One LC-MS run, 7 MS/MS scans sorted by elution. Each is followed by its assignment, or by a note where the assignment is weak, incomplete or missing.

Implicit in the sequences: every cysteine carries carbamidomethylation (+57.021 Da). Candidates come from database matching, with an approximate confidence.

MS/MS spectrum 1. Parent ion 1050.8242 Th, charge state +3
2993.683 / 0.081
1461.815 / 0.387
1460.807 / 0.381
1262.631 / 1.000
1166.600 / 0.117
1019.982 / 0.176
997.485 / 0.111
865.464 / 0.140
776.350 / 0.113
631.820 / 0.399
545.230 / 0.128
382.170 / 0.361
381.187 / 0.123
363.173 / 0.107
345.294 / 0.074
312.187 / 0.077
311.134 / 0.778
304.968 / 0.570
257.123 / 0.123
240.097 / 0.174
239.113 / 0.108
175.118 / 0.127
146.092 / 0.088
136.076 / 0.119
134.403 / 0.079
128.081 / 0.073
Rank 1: QQAAYYAQTSPQGMPQ[Deamidated]HPPAPQGFANHAR
Conf.: 20%
Lower-ranked matches: QQAAYYAQTSPQGMPQHPPAPQGFANHAR via the M+1 peak, probability 20%; QQAAYYAQTSPQ[Deamidated]GMPQHPPAPQGFANHAR, probability 20%; another sequence or form, probability 40%
Either deamidation, or the instrument picked a heavier isotope.
What each peak is (best match):
2993.683 / 0.081 [?]
1461.815 / 0.387 [?]
1460.807 / 0.381 [?]
1262.631 / 1.000 [y12]
1166.600 / 0.117 [?]
1019.982 / 0.176 [y19²⁺]
997.485 / 0.111 [y9]
865.464 / 0.140 [?]
776.350 / 0.113 [?]
631.820 / 0.399 [y12²⁺]
545.230 / 0.128 [b5-NH3]
382.170 / 0.361 [b4-NH3]
381.187 / 0.123 [b4-H2O]
363.173 / 0.107 [?]
345.294 / 0.074 [?]
312.187 / 0.077 [?]
311.134 / 0.778 [b3-NH3]
304.968 / 0.570 [?]
257.123 / 0.123 [b2]
240.097 / 0.174 [b2-NH3]
239.113 / 0.108 [b2-H2O]
175.118 / 0.127 [y1]
146.092 / 0.088 [?]
136.076 / 0.119 [imm. Y]
134.403 / 0.079 [?]
128.081 / 0.073 [?]

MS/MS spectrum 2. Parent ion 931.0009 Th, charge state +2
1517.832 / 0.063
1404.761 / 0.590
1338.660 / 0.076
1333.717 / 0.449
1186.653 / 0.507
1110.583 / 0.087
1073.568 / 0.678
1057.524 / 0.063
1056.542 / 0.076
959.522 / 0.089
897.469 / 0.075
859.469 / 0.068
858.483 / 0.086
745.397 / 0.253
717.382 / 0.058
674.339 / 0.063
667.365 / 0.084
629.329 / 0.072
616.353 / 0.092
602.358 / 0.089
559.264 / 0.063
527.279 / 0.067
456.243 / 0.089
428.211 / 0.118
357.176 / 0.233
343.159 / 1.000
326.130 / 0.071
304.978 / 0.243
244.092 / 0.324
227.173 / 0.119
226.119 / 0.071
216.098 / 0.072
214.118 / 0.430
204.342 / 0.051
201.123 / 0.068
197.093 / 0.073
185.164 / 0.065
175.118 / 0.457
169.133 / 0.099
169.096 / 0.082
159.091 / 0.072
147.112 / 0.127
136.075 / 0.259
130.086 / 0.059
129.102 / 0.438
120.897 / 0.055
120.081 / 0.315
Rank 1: VNEIAFINTLEAQNKR via the M+1 peak
Conf.: 99%
Lower-ranked matches: n/a
Modifications: none
What each peak is:
1517.832 / 0.063 [y13]
1404.761 / 0.590 [y12]
1338.660 / 0.076 [?]
1333.717 / 0.449 [y11]
1186.653 / 0.507 [y10]
1110.583 / 0.087 [?]
1073.568 / 0.678 [y9]
1057.524 / 0.063 [?]
1056.542 / 0.076 [y9-NH3]
959.522 / 0.089 [y8]
897.469 / 0.075 [?]
859.469 / 0.068 [?]
858.483 / 0.086 [y7]
745.397 / 0.253 [y6]
717.382 / 0.058 [?]
674.339 / 0.063 [b6]
667.365 / 0.084 [y11²⁺]
629.329 / 0.072 [?]
616.353 / 0.092 [y5]
602.358 / 0.089 [?]
559.264 / 0.063 [?]
527.279 / 0.067 [b5]
456.243 / 0.089 [b4]
428.211 / 0.118 [internal-NEIA]
357.176 / 0.233 [internal-NEI]
343.159 / 1.000 [b3]
326.130 / 0.071 [b3-NH3]
304.978 / 0.243 [?]
244.092 / 0.324 [internal-NE]
227.173 / 0.119 [?]
226.119 / 0.071 [?]
216.098 / 0.072 [internal-NT]
214.118 / 0.430 [b2]
204.342 / 0.051 [?]
201.123 / 0.068 [?]
197.093 / 0.073 [b2-NH3]
185.164 / 0.065 [?]
175.118 / 0.457 [y1]
169.133 / 0.099 [?]
169.096 / 0.082 [?]
159.091 / 0.072 [?]
147.112 / 0.127 [?]
136.075 / 0.259 [?]
130.086 / 0.059 [?]
129.102 / 0.438 [?]
120.897 / 0.055 [?]
120.081 / 0.315 [imm. F]

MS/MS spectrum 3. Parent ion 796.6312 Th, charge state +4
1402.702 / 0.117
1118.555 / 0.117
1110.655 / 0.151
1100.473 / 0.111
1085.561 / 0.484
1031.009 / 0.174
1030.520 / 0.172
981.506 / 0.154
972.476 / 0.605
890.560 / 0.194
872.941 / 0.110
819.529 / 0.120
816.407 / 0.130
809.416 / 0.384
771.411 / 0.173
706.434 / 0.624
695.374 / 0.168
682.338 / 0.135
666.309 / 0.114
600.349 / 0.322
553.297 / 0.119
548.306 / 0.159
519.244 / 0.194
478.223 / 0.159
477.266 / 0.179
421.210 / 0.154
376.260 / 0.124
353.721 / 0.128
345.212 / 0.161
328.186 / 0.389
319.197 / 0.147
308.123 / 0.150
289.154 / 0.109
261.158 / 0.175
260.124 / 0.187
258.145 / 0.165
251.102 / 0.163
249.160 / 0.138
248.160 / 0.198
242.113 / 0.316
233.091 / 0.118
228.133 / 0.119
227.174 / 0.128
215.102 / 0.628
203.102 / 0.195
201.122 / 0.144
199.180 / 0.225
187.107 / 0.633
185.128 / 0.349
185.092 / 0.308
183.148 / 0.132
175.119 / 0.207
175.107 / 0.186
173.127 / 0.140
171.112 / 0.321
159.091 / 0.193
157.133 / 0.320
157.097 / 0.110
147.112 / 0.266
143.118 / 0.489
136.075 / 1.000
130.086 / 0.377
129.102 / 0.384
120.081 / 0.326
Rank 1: IATTSGLYGTNLM[Oxidation]EHTEIDHWLEFSATK via the M+2 peak
Conf.: 90%
Lower-ranked matches: n/a
Modifications: oxidation on M13
What each peak is:
1402.702 / 0.117 [?]
1118.555 / 0.117 [y9]
1110.655 / 0.151 [?]
1100.473 / 0.111 [?]
1085.561 / 0.484 [?]
1031.009 / 0.174 [?]
1030.520 / 0.172 [?]
981.506 / 0.154 [y8]
972.476 / 0.605 [?]
890.560 / 0.194 [?]
872.941 / 0.110 [?]
819.529 / 0.120 [?]
816.407 / 0.130 [?]
809.416 / 0.384 [?]
771.411 / 0.173 [?]
706.434 / 0.624 [?]
695.374 / 0.168 [?]
682.338 / 0.135 [y6]
666.309 / 0.114 [?]
600.349 / 0.322 [?]
553.297 / 0.119 [y5]
548.306 / 0.159 [?]
519.244 / 0.194 [?]
478.223 / 0.159 [?]
477.266 / 0.179 [?]
421.210 / 0.154 [internal-SGLY]
376.260 / 0.124 [?]
353.721 / 0.128 [?]
345.212 / 0.161 [?]
328.186 / 0.389 [?]
319.197 / 0.147 [y3]
308.123 / 0.150 [?]
289.154 / 0.109 [?]
261.158 / 0.175 [?]
260.124 / 0.187 [internal-SAT]
258.145 / 0.165 [internal-SGL]
251.102 / 0.163 [?]
249.160 / 0.138 [?]
248.160 / 0.198 [y2]
242.113 / 0.316 [internal-SAT-H2O]
233.091 / 0.118 [?]
228.133 / 0.119 [?]
227.174 / 0.128 [?]
215.102 / 0.628 [?]
203.102 / 0.195 [?]
201.122 / 0.144 [?]
199.180 / 0.225 [?]
187.107 / 0.633 [?]
185.128 / 0.349 [b2]
185.092 / 0.308 [?]
183.148 / 0.132 [?]
175.119 / 0.207 [?]
175.107 / 0.186 [?]
173.127 / 0.140 [?]
171.112 / 0.321 [?]
159.091 / 0.193 [imm. W]
157.133 / 0.320 [a2]
157.097 / 0.110 [?]
147.112 / 0.266 [y1]
143.118 / 0.489 [?]
136.075 / 1.000 [imm. Y]
130.086 / 0.377 [y1-NH3]
129.102 / 0.384 [y1-H2O]
120.081 / 0.326 [imm. F]

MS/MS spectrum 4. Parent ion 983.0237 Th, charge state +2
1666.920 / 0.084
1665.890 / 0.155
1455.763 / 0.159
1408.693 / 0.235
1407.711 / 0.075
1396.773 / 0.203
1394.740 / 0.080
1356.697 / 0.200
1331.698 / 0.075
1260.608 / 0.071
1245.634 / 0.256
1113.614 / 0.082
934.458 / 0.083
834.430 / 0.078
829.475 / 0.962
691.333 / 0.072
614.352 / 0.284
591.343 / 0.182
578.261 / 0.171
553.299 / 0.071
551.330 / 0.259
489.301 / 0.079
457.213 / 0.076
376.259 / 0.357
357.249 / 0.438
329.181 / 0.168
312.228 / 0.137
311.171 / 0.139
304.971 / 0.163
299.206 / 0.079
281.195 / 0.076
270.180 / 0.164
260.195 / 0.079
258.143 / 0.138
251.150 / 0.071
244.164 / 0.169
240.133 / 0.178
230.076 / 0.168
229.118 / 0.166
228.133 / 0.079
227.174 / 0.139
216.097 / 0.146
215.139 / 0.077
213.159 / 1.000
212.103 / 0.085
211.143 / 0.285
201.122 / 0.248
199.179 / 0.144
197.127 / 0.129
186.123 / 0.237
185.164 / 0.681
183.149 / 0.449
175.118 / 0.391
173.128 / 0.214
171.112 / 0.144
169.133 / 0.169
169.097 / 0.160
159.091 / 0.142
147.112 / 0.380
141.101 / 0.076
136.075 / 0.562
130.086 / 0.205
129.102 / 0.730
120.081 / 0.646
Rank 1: KELSVMNSEELISFPLK via the M+1 peak
Conf.: 90%
Lower-ranked matches: n/a
Modifications: none
What each peak is:
1666.920 / 0.084 [?]
1665.890 / 0.155 [?]
1455.763 / 0.159 [?]
1408.693 / 0.235 [?]
1407.711 / 0.075 [y12]
1396.773 / 0.203 [?]
1394.740 / 0.080 [?]
1356.697 / 0.200 [?]
1331.698 / 0.075 [?]
1260.608 / 0.071 [b11]
1245.634 / 0.256 [?]
1113.614 / 0.082 [?]
934.458 / 0.083 [?]
834.430 / 0.078 [?]
829.475 / 0.962 [?]
691.333 / 0.072 [?]
614.352 / 0.284 [?]
591.343 / 0.182 [y5]
578.261 / 0.171 [?]
553.299 / 0.071 [?]
551.330 / 0.259 [?]
489.301 / 0.079 [?]
457.213 / 0.076 [?]
376.259 / 0.357 [?]
357.249 / 0.438 [y3]
329.181 / 0.168 [?]
312.228 / 0.137 [?]
311.171 / 0.139 [?]
304.971 / 0.163 [?]
299.206 / 0.079 [?]
281.195 / 0.076 [?]
270.180 / 0.164 [?]
260.195 / 0.079 [y2]
258.143 / 0.138 [b2]
251.150 / 0.071 [?]
244.164 / 0.169 [?]
240.133 / 0.178 [b2-H2O]
230.076 / 0.168 [?]
229.118 / 0.166 [?]
228.133 / 0.079 [?]
227.174 / 0.139 [?]
216.097 / 0.146 [?]
215.139 / 0.077 [?]
213.159 / 1.000 [?]
212.103 / 0.085 [?]
211.143 / 0.285 [?]
201.122 / 0.248 [?]
199.179 / 0.144 [?]
197.127 / 0.129 [?]
186.123 / 0.237 [?]
185.164 / 0.681 [?]
183.149 / 0.449 [?]
175.118 / 0.391 [?]
173.128 / 0.214 [?]
171.112 / 0.144 [?]
169.133 / 0.169 [?]
169.097 / 0.160 [?]
159.091 / 0.142 [?]
147.112 / 0.380 [y1]
141.101 / 0.076 [?]
136.075 / 0.562 [?]
130.086 / 0.205 [y1-NH3]
129.102 / 0.730 [y1-H2O]
120.081 / 0.646 [imm. F]

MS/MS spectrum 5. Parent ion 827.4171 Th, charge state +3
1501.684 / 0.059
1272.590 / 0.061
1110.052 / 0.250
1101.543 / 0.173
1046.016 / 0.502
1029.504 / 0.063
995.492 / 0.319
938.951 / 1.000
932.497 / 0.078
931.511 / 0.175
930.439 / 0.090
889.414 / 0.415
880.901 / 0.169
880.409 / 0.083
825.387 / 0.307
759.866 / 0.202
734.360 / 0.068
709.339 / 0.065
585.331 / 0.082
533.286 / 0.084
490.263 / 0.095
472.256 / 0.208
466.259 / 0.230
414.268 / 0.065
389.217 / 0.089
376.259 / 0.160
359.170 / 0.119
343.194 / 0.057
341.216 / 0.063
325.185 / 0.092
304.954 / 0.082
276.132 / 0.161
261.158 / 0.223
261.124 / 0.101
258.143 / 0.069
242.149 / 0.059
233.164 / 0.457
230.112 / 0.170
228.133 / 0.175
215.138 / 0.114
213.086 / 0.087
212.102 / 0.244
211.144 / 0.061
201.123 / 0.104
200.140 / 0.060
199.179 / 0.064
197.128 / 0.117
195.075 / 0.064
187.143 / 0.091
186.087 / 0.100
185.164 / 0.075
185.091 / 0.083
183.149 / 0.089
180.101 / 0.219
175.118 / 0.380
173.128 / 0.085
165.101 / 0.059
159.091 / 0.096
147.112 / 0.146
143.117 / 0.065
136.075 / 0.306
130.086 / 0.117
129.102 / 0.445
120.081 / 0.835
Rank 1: LFQTIVQMTQNEDLRENMLR via the M+1 peak
Conf.: 99%
Lower-ranked matches: n/a
Modifications: none
What each peak is:
1501.684 / 0.059 [?]
1272.590 / 0.061 [y10-NH3]
1110.052 / 0.250 [y18²⁺]
1101.543 / 0.173 [?]
1046.016 / 0.502 [y17²⁺]
1029.504 / 0.063 [y8-NH3]
995.492 / 0.319 [y16²⁺]
938.951 / 1.000 [y15²⁺]
932.497 / 0.078 [?]
931.511 / 0.175 [y7]
930.439 / 0.090 [y15-NH3²⁺]
889.414 / 0.415 [y14²⁺]
880.901 / 0.169 [y14-NH3²⁺]
880.409 / 0.083 [y14-H2O²⁺]
825.387 / 0.307 [y13²⁺]
759.866 / 0.202 [y12²⁺]
734.360 / 0.068 [?]
709.339 / 0.065 [y11²⁺]
585.331 / 0.082 [?]
533.286 / 0.084 [y4]
490.263 / 0.095 [b4]
472.256 / 0.208 [b4-H2O]
466.259 / 0.230 [y7²⁺]
414.268 / 0.065 [?]
389.217 / 0.089 [b3]
376.259 / 0.160 [?]
359.170 / 0.119 [?]
343.194 / 0.057 [internal-QTI]
341.216 / 0.063 [internal-IVQ]
325.185 / 0.092 [internal-QTI-H2O]
304.954 / 0.082 [?]
276.132 / 0.161 [internal-FQ]
261.158 / 0.223 [b2]
261.124 / 0.101 [?]
258.143 / 0.069 [?]
242.149 / 0.059 [?]
233.164 / 0.457 [a2]
230.112 / 0.170 [internal-QT]
228.133 / 0.175 [internal-VQ]
215.138 / 0.114 [internal-TI]
213.086 / 0.087 [?]
212.102 / 0.244 [internal-QT-H2O]
211.144 / 0.061 [?]
201.123 / 0.104 [?]
200.140 / 0.060 [internal-VQ-CO]
199.179 / 0.064 [?]
197.128 / 0.117 [internal-TI-H2O]
195.075 / 0.064 [?]
187.143 / 0.091 [internal-TI-CO]
186.087 / 0.100 [?]
185.164 / 0.075 [?]
185.091 / 0.083 [?]
183.149 / 0.089 [?]
180.101 / 0.219 [?]
175.118 / 0.380 [y1]
173.128 / 0.085 [?]
165.101 / 0.059 [?]
159.091 / 0.096 [?]
147.112 / 0.146 [?]
143.117 / 0.065 [?]
136.075 / 0.306 [?]
130.086 / 0.117 [?]
129.102 / 0.445 [?]
120.081 / 0.835 [imm. F]

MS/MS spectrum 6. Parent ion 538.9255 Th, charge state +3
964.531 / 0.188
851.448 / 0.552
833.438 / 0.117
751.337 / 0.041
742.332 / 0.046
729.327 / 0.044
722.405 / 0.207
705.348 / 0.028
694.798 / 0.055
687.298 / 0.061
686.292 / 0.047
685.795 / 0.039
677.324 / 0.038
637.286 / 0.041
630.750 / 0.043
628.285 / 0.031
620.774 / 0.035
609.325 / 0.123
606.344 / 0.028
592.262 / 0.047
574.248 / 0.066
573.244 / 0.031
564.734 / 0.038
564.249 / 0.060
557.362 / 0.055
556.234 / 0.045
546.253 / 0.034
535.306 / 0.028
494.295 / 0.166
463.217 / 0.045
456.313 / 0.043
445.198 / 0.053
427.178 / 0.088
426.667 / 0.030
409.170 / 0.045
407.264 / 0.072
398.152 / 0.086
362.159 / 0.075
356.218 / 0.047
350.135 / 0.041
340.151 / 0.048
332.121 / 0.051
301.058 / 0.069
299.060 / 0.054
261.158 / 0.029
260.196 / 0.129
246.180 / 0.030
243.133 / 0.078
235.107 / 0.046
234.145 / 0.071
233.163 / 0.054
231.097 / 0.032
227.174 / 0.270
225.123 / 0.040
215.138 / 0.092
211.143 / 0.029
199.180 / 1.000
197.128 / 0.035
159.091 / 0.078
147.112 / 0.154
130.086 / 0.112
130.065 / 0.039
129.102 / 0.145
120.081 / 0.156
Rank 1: LLDNWDTLASTLSK + a calcium ion in place of two protons (+37.947 Da) (site open)
Conf.: 90%
Lower-ranked matches: n/a
What each peak is:
964.531 / 0.188 [?]
851.448 / 0.552 [?]
833.438 / 0.117 [?]
751.337 / 0.041 [y13²⁺]
742.332 / 0.046 [y13-H2O²⁺]
729.327 / 0.044 [?]
722.405 / 0.207 [?]
705.348 / 0.028 [?]
694.798 / 0.055 [y12²⁺]
687.298 / 0.061 [?]
686.292 / 0.047 [y12-NH3²⁺]
685.795 / 0.039 [y12-H2O²⁺]
677.324 / 0.038 [?]
637.286 / 0.041 [y11²⁺]
630.750 / 0.043 [?]
628.285 / 0.031 [y11-H2O²⁺]
620.774 / 0.035 [?]
609.325 / 0.123 [?]
606.344 / 0.028 [y6]
592.262 / 0.047 [?]
574.248 / 0.066 [?]
573.244 / 0.031 [?]
564.734 / 0.038 [?]
564.249 / 0.060 [?]
557.362 / 0.055 [?]
556.234 / 0.045 [?]
546.253 / 0.034 [?]
535.306 / 0.028 [y5]
494.295 / 0.166 [?]
463.217 / 0.045 [?]
456.313 / 0.043 [?]
445.198 / 0.053 [?]
427.178 / 0.088 [?]
426.667 / 0.030 [?]
409.170 / 0.045 [?]
407.264 / 0.072 [?]
398.152 / 0.086 [?]
362.159 / 0.075 [?]
356.218 / 0.047 [?]
350.135 / 0.041 [?]
340.151 / 0.048 [?]
332.121 / 0.051 [?]
301.058 / 0.069 [?]
299.060 / 0.054 [?]
261.158 / 0.029 [?]
260.196 / 0.129 [?]
246.180 / 0.030 [?]
243.133 / 0.078 [?]
235.107 / 0.046 [?]
234.145 / 0.071 [y2]
233.163 / 0.054 [?]
231.097 / 0.032 [?]
227.174 / 0.270 [b2]
225.123 / 0.040 [?]
215.138 / 0.092 [?]
211.143 / 0.029 [?]
199.180 / 1.000 [a2]
197.128 / 0.035 [?]
159.091 / 0.078 [imm. W]
147.112 / 0.154 [y1]
130.086 / 0.112 [y1-NH3]
130.065 / 0.039 [?]
129.102 / 0.145 [y1-H2O]
120.081 / 0.156 [?]

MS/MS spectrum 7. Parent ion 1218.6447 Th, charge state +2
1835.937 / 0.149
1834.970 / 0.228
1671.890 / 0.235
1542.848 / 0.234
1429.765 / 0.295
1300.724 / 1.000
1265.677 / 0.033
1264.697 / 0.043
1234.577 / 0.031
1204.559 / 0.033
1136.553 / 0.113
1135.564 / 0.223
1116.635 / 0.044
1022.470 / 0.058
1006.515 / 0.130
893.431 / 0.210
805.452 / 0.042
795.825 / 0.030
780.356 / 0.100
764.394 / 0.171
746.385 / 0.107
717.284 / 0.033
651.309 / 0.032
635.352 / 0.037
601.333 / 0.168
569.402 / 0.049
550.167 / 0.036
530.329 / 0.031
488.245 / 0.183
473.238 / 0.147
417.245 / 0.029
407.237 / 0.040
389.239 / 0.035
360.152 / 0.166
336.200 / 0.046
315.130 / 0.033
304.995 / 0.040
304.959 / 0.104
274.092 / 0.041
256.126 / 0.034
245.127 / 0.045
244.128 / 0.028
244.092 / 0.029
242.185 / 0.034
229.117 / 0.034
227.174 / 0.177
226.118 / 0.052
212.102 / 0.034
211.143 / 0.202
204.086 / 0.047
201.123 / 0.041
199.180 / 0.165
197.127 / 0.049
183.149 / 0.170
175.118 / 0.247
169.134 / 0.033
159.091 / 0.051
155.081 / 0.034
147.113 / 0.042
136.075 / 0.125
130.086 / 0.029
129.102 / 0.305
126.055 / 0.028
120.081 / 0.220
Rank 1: LPFDKYELEPSPLTQFILER via the M+1 peak
Conf.: 99%
Lower-ranked matches: n/a
Modifications: none
What each peak is:
1835.937 / 0.149 [?]
1834.970 / 0.228 [y15]
1671.890 / 0.235 [y14]
1542.848 / 0.234 [y13]
1429.765 / 0.295 [y12]
1300.724 / 1.000 [y11]
1265.677 / 0.033 [?]
1264.697 / 0.043 [?]
1234.577 / 0.031 [?]
1204.559 / 0.033 [?]
1136.553 / 0.113 [?]
1135.564 / 0.223 [b9]
1116.635 / 0.044 [y9]
1022.470 / 0.058 [?]
1006.515 / 0.130 [b8]
893.431 / 0.210 [b7]
805.452 / 0.042 [y6]
795.825 / 0.030 [?]
780.356 / 0.100 [internal-PFDKYE]
764.394 / 0.171 [b6]
746.385 / 0.107 [b6-H2O]
717.284 / 0.033 [?]
651.309 / 0.032 [internal-PFDKY]
635.352 / 0.037 [?]
601.333 / 0.168 [b5]
569.402 / 0.049 [?]
550.167 / 0.036 [?]
530.329 / 0.031 [y4]
488.245 / 0.183 [internal-PFDK]
473.238 / 0.147 [b4]
417.245 / 0.029 [y3]
407.237 / 0.040 [?]
389.239 / 0.035 [?]
360.152 / 0.166 [internal-PFD]
336.200 / 0.046 [?]
315.130 / 0.033 [?]
304.995 / 0.040 [?]
304.959 / 0.104 [?]
274.092 / 0.041 [?]
256.126 / 0.034 [?]
245.127 / 0.045 [internal-PF]
244.128 / 0.028 [internal-DK]
244.092 / 0.029 [?]
242.185 / 0.034 [?]
229.117 / 0.034 [?]
227.174 / 0.177 [internal-IL]
226.118 / 0.052 [?]
212.102 / 0.034 [?]
211.143 / 0.202 [b2]
204.086 / 0.047 [?]
201.123 / 0.041 [?]
199.180 / 0.165 [internal-IL-CO]
197.127 / 0.049 [?]
183.149 / 0.170 [a2]
175.118 / 0.247 [y1]
169.134 / 0.033 [?]
159.091 / 0.051 [?]
155.081 / 0.034 [?]
147.113 / 0.042 [?]
136.075 / 0.125 [imm. Y]
130.086 / 0.029 [?]
129.102 / 0.305 [?]
126.055 / 0.028 [?]
120.081 / 0.220 [imm. F]

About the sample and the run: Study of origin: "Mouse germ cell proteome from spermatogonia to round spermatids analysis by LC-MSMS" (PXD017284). Source organism: Mus musculus. The sample: material: male germ cells; fraction: fraction 4. For digestion, trypsin was used. Tandem mass spectra were obtained on Q Exactive HF by means of HCD fragmentation.